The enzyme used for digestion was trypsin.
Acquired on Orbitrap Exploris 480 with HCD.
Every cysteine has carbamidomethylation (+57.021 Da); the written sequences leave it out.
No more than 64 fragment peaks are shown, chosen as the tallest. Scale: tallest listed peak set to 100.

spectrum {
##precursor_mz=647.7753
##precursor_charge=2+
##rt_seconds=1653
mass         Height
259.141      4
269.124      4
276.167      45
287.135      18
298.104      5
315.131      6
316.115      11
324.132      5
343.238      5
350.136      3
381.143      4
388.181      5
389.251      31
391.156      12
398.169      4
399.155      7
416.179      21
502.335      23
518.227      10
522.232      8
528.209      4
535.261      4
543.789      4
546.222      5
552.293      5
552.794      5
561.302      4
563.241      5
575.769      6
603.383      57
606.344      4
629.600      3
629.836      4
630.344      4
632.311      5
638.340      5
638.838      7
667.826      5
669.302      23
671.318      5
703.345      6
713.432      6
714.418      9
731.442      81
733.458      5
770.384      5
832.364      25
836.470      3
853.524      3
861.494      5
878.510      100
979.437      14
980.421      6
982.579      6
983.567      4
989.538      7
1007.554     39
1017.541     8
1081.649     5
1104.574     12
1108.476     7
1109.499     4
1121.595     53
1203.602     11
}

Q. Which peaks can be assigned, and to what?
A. 276.167 -> y2, 522.232 -> y4, 669.302 -> y5, 832.364 -> y6, 979.437 -> y7, 1108.476 -> y8, 316.115 -> b3, 259.141 -> y2-NH3, 546.222 -> y8-NH3++, 298.104 -> b3-H2O

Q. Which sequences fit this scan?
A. GEEFYFMDTR
Match confidence: 0.99
Runners-up: none close

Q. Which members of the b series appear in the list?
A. b3.

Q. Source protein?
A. Elongation factor P (efp, Q1D0B7), residues 80 to 89.